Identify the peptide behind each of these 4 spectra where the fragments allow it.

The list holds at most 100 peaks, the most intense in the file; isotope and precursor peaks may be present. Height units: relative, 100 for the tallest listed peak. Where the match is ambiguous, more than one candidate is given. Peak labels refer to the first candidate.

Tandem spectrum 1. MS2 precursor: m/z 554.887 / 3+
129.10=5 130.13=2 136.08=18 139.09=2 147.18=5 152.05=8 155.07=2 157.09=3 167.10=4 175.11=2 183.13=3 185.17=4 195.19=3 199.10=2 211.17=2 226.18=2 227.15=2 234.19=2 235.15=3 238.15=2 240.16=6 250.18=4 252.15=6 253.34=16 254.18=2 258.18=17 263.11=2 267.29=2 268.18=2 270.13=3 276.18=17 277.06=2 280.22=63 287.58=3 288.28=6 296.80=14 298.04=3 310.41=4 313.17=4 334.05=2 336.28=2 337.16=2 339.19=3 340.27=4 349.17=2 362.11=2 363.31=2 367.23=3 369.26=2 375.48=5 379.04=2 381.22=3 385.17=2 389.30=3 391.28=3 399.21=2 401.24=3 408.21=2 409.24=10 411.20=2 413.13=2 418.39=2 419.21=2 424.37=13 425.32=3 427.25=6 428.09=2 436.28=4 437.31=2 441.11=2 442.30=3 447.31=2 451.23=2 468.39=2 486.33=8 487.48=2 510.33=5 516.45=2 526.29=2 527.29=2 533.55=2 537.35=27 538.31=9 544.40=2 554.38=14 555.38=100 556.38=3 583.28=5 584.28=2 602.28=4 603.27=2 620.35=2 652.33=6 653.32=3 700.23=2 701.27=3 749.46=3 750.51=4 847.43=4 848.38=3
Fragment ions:
* 258.18 = y2-H2O+
* 276.18 = y2+
* 424.37 = y7++
* 486.33 = y4+
* 652.33 = y6-H3PO4+
* 147.18 = y1+
* 167.10 = b2-H3PO4+
* 847.43 = y7+
* 367.23 = b4-H3PO4+
* 389.30 = y3+
* 848.38 = y7+ isotope
* 487.48 = y4+ isotope
Plausible peptides:
  S[Phospho]PSLS[Phospho]PSPPS[Phospho]PIEK: 0.40
  SPSLS[Phospho]PS[Phospho]PPS[Phospho]PIEK: 0.25
  SPS[Phospho]LS[Phospho]PSPPS[Phospho]PIEK: 0.15
  S[Phospho]PSLSPS[Phospho]PPS[Phospho]PIEK: 0.10
Protein: Microtubule-associated protein 1B (Map1b, P14873) | Neutral mass: 1661.639 Da

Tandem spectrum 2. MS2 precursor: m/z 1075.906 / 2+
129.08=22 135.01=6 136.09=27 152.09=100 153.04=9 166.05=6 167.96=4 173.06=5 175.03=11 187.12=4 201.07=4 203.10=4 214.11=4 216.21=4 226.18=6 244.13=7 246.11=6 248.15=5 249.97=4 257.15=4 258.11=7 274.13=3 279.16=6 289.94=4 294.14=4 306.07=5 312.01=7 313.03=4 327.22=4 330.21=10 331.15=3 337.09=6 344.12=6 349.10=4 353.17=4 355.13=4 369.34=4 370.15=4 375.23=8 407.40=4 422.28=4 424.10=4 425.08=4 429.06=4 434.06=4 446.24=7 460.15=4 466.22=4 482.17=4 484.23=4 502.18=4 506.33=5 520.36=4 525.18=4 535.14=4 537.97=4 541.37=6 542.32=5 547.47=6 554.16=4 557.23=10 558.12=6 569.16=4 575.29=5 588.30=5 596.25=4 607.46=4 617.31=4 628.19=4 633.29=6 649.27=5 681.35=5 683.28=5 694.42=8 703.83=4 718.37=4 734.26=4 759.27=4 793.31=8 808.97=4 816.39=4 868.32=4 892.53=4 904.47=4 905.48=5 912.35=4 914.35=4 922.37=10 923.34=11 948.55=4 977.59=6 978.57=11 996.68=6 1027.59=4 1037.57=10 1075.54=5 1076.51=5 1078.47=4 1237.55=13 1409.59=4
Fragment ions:
* 1237.55 = y11+
* 175.03 = y1+ or a2+
* 922.37 = y8+
* 557.23 = b5-H2O+
* 1037.57 = y9+
* 694.42 = y6+
* 793.31 = y7+
* 375.23 = y3+
* 446.24 = b4+
* 905.48 = y8-NH3+
* 575.29 = b5+
* 607.46 = y5+
* 816.39 = b8-H3PO4+
* 203.10 = b2+
* 904.47 = y8-H2O+
* 257.15 = y2-NH3+
* 429.06 = b4-NH3+
* 914.35 = b8+
* 1409.59 = y13+
* 274.13 = y2+
Plausible peptides:
  DSDKES[Phospho]GDAEDEVSCETVR: 0.99
Protein: Regulator of microtubule dynamics protein 3 (Rmdn3, Q3UJU9) | Neutral mass: 2149.797 Da

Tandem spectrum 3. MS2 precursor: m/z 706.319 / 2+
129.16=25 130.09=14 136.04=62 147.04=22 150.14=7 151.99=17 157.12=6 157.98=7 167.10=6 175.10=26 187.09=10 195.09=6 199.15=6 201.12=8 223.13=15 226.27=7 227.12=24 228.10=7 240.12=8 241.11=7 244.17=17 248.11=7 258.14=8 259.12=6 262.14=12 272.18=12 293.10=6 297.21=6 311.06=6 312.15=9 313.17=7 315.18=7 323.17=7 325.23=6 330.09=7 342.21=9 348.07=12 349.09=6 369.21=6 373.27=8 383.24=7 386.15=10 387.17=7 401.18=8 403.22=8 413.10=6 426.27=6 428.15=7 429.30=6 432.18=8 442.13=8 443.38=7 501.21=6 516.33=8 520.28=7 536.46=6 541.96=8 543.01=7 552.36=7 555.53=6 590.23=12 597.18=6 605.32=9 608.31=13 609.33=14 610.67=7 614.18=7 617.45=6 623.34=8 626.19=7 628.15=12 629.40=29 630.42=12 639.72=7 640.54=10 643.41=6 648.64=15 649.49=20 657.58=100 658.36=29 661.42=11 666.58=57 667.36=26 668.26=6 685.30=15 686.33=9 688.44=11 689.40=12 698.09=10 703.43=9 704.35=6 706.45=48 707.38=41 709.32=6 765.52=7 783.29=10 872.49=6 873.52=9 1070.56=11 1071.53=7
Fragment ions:
* 657.58 = p-H3PO4++
* 629.40 = y5+
* 175.10 = y1+
* 227.12 = b2-NH3+
* 244.17 = b2+
* 685.30 = b6-H3PO4+
* 272.18 = y2-NH3+
* 630.42 = y5+ isotope
* 1070.56 = y9-H3PO4+
* 386.15 = y3-NH3+
* 783.29 = b6+
* 686.33 = b6-H3PO4+ isotope
* 516.33 = y4+
* 403.22 = y3+
* 442.13 = b4-H3PO4+
* 1071.53 = y9-H3PO4+ isotope
* 383.24 = a3+
* 226.27 = b2-H2O+
* 157.12 = y1-H2O+
* 872.49 = y7+
Plausible peptides:
  SRS[Phospho]EQDLLNNR: 0.98
Protein: Ankyrin repeat domain-containing protein 55 (Ankrd55, Q8BLD6) | Neutral mass: 1410.623 Da

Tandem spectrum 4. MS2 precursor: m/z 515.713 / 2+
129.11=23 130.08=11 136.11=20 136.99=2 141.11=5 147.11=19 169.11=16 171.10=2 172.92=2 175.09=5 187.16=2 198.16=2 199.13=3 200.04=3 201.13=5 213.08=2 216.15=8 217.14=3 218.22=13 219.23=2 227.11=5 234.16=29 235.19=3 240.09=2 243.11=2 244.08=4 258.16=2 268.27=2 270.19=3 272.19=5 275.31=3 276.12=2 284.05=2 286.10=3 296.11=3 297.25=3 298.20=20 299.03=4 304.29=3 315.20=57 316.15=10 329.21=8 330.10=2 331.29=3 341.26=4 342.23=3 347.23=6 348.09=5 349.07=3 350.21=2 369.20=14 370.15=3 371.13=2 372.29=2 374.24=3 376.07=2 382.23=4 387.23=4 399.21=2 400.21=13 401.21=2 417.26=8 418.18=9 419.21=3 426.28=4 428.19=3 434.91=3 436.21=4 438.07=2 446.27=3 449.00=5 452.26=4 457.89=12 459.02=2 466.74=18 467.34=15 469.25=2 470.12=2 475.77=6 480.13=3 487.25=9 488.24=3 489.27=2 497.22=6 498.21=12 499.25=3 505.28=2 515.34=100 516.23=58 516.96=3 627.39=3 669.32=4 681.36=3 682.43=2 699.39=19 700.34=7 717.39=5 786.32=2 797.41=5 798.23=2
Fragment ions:
* 234.16 = y2+
* 129.11 = y1-H2O+
* 147.11 = y1+
* 699.39 = b7-H3PO4+
* 466.74 = p-H3PO4++
* 400.21 = b4-H2O+
* 487.25 = b5-H3PO4+
* 418.18 = b4+
* 216.15 = a2+ or y2-H2O+
* 797.41 = b7+
* 227.11 = b2-NH3+
* 446.27 = y4+
* 488.24 = b5-H3PO4+ isotope
* 419.21 = b4+ isotope
* 428.19 = y4-H2O+
* 798.23 = b7+ isotope
* 786.32 = b8-H3PO4+
Plausible peptides:
  SRSSS[Phospho]PDSK: 0.85
  SRSS[Phospho]SPDSK: 0.10
Protein: Serine/arginine repetitive matrix protein 2 (Srrm2, Q8BTI8) | Neutral mass: 1029.411 Da

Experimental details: Sample species: Mus musculus. Acquisition was done on Orbitrap Fusion Lumos. MS2 resolution: low (0.5 m/z tolerance).